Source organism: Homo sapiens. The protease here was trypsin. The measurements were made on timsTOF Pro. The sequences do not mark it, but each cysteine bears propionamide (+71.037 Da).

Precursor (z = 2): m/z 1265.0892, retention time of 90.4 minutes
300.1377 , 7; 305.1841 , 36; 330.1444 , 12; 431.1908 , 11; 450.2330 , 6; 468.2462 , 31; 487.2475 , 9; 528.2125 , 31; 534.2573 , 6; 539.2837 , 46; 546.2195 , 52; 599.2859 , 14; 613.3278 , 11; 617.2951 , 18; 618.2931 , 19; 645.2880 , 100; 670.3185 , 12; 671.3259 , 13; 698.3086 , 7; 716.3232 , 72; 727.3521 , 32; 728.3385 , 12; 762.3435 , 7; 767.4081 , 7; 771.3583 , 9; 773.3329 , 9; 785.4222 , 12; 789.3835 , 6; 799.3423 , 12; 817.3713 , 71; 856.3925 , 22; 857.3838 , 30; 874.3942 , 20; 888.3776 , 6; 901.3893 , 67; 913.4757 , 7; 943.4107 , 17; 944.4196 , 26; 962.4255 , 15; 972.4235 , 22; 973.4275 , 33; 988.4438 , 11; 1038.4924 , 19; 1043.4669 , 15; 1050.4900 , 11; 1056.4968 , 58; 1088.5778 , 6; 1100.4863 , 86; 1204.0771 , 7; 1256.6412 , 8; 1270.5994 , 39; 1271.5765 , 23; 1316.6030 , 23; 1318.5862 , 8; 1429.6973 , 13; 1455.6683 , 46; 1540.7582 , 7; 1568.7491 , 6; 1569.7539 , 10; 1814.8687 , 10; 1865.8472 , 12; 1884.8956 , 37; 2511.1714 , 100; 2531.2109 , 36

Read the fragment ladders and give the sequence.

Precursor (2+) at m/z 1265.0892: neutral mass 2528.164 Da.

y ladder, starting at 19.018 for water plus a proton, read from the C-terminus:
y ion 305.1841: +286.1663 = a gap, not read here
y ion 468.2462: +163.0621 = Y
y ion 539.2837: +71.0375 = A
y ion 670.3185: +131.0348 = M
y ion 727.3521: +57.0336 = G
y ion 901.3893: +174.0372 = C(+71.04)
y ion 972.4235: +71.0342 = A
y ion 1043.4669: +71.0434 = A
y ion 1100.4863: +57.0194 = G
y ion 1270.5994: +170.1131 = a gap that may be A + V, or G + L/I (this step gives no order)
y ion 1455.6683: +185.0689 = a gap that may be A + N, or G + Q (this step gives no order)
y ion 1568.7491: +113.0808 = L/I
y ion 1884.8956: +316.1465 = a gap, not read here
From the end of the y ladder to the whole peptide (MH+): 644.28 = a gap, not read here

For the b series, read from the N-terminus and start from a proton (1.007):
b ion 330.1444: +329.1371 = a gap, not read here
b ion 431.1908: +101.0464 = T
b ion 546.2195: +115.0287 = D
b ion 645.2880: +99.0685 = V
b ion 716.3232: +71.0352 = A
b ion 817.3713: +101.0481 = T
b ion 874.3942: +57.0229 = G
b ion 1316.6030: +442.2088 = a gap, not read here
b ion 1429.6973: +113.0943 = L/I

Joining the ladders at b 874.3942 and y 1568.7491: 87.04 = S
Joining the ladders at b 1316.6030 and y 1270.5994: 57.02 = G

The steps fix (329.1371 Da)TDVATGSL(185.0689 Da)GLGAACGMAY(286.1663 Da), where a mass stands for residues that they leave open. I and L are not distinguished.

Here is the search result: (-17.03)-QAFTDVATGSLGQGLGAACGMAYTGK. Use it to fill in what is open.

(-17.03)-QAF weighs 329.138, for the gap of 329.1371.
GQ weighs 185.080, for the gap of 185.0689.
TGK weighs 286.164, for the gap of 286.1663.
Its calculated mass is 2528.168 Da, and the precursor gives 2528.164.

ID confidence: 0.99
Annotation: 305.18 = y_3, 468.25 = y_4, 539.28 = y_5, 670.32 = y_6, 727.35 = y_7, 901.39 = y_8, 972.42 = y_9, 1043.47 = y_10, 1100.49 = y_11, 1270.60 = y_13, 1455.67 = y_15, 728.34 = y_15^2, 1568.75 = y_16, 1884.90 = y_20, 330.14 = b_3, 431.19 = b_4, 546.22 = b_5, 645.29 = b_6, 716.32 = b_7, 817.37 = b_8, 874.39 = b_9, 1316.60 = b_14, 1429.70 = b_15, 450.23 = y_4-H2O, 528.21 = b_5-H2O, 698.31 = b_7-H2O, 856.39 = b_9-H2O, 943.41 = b_10-H2O, 1056.50 = b_11-H2O, 617.30 = a_6, 1569.75 = y_16 M+1